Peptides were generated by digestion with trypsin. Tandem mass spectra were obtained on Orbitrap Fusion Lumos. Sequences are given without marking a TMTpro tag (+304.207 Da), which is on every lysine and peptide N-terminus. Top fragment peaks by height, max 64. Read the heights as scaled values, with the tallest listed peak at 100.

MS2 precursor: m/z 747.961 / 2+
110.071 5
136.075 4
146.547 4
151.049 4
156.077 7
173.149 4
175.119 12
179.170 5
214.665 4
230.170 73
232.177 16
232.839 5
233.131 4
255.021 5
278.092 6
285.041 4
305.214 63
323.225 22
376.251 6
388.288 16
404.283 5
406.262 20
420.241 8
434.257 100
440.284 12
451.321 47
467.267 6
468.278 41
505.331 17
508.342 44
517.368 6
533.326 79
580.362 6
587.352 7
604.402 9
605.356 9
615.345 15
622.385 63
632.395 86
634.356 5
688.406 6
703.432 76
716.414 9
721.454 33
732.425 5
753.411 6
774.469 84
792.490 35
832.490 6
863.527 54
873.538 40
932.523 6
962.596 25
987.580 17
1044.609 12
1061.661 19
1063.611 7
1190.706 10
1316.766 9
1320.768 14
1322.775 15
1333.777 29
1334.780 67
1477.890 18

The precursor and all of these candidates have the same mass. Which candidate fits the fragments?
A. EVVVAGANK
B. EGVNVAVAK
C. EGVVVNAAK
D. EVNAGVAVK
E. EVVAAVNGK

Candidate E, EVVAAVNGK.

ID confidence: 99%
Ions assigned: 451.321: y1; 508.342: y2; 622.385: y3; 721.454: y4; 792.490: y5; 863.527: y6; 962.596: y7; 1061.661: y8; 434.257: b1; 533.326: b2; 632.395: b3; 703.432: b4; 774.469: b5; 873.538: b6; 987.580: b7; 1044.609: b8; 605.356: y3-NH3; 406.262: a1; 505.331: a2; 604.402: a3; 305.214: whole tag